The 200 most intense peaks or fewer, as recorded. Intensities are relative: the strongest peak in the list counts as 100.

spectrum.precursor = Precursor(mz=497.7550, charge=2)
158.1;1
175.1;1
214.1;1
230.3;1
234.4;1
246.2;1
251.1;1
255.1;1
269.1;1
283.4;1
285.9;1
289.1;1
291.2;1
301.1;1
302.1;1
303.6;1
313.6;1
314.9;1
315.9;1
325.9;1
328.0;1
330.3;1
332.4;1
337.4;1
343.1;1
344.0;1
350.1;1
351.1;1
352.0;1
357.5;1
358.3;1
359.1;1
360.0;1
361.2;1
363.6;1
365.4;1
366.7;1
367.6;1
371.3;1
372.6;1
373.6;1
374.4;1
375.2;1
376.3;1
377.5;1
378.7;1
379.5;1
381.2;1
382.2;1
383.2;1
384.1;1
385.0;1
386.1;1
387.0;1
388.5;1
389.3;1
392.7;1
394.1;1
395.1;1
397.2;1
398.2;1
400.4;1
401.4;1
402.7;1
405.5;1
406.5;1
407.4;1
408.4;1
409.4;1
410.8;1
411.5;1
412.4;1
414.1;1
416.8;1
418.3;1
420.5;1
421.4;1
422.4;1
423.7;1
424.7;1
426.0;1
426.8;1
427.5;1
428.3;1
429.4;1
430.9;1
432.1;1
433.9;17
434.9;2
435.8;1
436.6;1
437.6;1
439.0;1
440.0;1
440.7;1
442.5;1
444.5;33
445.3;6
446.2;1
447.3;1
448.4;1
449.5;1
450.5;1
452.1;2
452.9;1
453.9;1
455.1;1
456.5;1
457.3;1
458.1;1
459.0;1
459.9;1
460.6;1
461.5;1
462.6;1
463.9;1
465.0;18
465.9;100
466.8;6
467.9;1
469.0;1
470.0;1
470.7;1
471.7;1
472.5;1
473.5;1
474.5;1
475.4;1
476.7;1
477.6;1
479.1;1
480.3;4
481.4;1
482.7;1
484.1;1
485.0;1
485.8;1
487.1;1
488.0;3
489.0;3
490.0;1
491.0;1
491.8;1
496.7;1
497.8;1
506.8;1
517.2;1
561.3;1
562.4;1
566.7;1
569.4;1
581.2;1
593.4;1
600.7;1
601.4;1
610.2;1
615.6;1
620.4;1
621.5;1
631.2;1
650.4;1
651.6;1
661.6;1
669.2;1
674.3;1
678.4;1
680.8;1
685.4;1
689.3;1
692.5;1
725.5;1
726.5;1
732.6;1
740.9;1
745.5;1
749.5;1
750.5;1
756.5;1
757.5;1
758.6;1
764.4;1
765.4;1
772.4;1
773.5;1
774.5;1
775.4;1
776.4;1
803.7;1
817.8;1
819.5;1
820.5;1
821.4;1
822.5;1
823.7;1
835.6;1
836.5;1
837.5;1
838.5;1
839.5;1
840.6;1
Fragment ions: 433.9 = b2+ | 434.9 = b2+ 13C | 489.0 = p-H2O++
Assignment: (+229.16)-GM(+15.99)M(+15.99)PAAR
Conf.: 60%
Observed mass: 993.495 Da

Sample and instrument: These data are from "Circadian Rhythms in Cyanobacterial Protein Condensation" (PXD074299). The origin of the sample is Synechococcus elongatus PCC 7942 = FACHB-805. Sample conditions: strain: PCC 7942; time: dusk; extract: insoluble pellet fraction. The proteins were cleaved with trypsin. The mass spectrometer used was Orbitrap Fusion Lumos, with CID as the fragmentation method. Fragment masses are of low resolution, good to about 0.5 m/z.